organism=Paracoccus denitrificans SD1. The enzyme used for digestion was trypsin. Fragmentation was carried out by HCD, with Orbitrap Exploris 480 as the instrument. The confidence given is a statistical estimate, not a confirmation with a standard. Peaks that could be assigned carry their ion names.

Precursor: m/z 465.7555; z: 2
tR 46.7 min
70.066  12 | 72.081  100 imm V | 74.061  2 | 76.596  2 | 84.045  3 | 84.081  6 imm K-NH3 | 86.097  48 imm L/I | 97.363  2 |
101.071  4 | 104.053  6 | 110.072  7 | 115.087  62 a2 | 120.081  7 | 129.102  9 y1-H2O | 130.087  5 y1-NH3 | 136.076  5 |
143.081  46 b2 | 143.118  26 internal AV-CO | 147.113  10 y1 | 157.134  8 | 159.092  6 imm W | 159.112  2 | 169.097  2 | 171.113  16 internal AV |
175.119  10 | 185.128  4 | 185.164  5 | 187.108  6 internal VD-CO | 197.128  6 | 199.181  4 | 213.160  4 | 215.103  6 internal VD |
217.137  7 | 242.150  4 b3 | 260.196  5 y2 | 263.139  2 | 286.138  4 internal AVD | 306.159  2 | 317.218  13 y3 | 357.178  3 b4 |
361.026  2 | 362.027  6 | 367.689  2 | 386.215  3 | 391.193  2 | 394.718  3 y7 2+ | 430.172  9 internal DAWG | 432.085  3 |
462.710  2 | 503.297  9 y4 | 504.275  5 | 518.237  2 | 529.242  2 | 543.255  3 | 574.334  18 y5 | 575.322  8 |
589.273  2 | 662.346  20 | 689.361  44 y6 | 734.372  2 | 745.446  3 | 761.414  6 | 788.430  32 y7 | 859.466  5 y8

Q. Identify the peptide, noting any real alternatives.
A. AAVDAWGLK (99%)

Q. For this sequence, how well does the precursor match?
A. The calculated m/z equals 465.7558; accordingly, the error equals -0.7 ppm.

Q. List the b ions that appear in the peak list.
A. b2, b3 and b4.